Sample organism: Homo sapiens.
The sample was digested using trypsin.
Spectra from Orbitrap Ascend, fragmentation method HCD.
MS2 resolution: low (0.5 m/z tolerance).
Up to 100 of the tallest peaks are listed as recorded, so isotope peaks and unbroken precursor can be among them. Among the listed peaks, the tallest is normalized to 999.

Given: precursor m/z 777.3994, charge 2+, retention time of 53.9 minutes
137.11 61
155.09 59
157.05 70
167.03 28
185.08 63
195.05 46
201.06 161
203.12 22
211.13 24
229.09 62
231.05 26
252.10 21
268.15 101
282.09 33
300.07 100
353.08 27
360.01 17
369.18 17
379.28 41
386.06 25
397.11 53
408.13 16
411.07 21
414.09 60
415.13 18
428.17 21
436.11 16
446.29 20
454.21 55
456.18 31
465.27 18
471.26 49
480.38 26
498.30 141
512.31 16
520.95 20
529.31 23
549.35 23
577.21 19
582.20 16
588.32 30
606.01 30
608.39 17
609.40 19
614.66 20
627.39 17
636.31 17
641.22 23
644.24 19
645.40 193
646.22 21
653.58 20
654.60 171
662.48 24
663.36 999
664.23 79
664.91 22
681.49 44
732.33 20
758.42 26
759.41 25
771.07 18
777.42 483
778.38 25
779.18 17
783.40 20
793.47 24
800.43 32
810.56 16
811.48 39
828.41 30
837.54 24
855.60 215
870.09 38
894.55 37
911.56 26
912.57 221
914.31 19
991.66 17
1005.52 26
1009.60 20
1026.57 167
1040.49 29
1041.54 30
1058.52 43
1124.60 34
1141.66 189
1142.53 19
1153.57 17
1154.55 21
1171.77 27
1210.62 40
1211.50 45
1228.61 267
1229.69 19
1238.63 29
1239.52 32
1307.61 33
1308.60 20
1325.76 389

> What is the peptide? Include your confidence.
VEPSDNGPLFTELK[Label:13C(6)15N(2)]
Confidence in the match: 99%

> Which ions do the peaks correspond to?
ion	m/z
y(1)-H2O	137.11
y(1)	155.09
a(2)	201.06
b(2)-H2O	211.13
b(2)	229.09
y(2)	268.15
y(3)-H2O	379.28
y(3)	397.11
y(4)-H2O	480.38
y(4)	498.30
y(5)	645.40
y(5) isotope	646.22
y(12)-H2O++	654.60
y(12)++	663.36
y(6)	758.42
y(7)-H2O	837.54
y(7)	855.60
y(8)-H2O	894.55
y(8)	912.57
y(9)-NH3	1009.60
y(9)	1026.57
y(10)-NH3	1124.60
y(10)	1141.66
y(10) isotope	1142.53
y(11)-H2O	1210.62
y(11)	1228.61
y(11) isotope	1229.69
y(12)-H2O	1307.61
y(12)	1325.76

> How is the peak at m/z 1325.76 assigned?
m/z 1325.76 = y(12); the last 12 residues (PSDNGPLFTELK), charge 1+.

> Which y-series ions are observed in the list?
y1, y2, y3, y4, y5, y6, y7, y8, y9, y10, y11 and y12.